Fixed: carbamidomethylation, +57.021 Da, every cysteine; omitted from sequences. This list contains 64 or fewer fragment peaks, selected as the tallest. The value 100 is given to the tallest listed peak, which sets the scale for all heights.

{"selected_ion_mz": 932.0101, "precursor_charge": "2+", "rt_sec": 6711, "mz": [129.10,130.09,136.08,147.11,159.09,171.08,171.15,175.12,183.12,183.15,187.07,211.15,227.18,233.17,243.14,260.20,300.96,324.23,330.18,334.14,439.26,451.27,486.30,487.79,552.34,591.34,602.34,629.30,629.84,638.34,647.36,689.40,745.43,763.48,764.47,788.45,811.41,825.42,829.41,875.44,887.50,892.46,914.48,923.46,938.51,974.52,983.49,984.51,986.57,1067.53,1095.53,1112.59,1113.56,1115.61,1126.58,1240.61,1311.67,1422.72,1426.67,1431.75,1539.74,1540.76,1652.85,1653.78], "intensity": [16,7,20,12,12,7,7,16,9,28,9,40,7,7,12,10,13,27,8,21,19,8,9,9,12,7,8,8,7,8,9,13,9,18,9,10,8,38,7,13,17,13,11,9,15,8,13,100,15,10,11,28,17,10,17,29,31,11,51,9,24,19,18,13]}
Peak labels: 175.12 y1+ +R | 451.27 y3+ +LY | 984.51 y7+ | 1240.61 y9+ +QQ | 1311.67 y10+ +A | 1426.67 y11+ +D | 1539.74 y12+ +L | 1652.85 y13+ +L | 875.44 y14++ +P | 211.15 b2+ +LP | 324.23 b3+ +L | 552.34 b5+ +LD | 1095.53 y8-NH3+ | 183.15 a2+ | 187.07 internal DA | 227.18 internal LL | 439.26 internal PLLD | 136.08 Y immonium
Hits:
  LPLLDAQQPCYLLYR [confident, 99%]
PTMs: only the fixed ones
Precursor error: +15.9 ppm
Bond coverage: 9 of 14
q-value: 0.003
Species: Homo sapiens

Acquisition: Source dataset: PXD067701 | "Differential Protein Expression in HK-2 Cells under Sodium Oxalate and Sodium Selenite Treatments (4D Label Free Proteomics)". The sample material stems from Homo sapiens. Recorded for this sample: strain: HK-2; material: cells. Digestion of the proteins employed trypsin. Mass spectrometer Q Exactive, fragmentation HCD.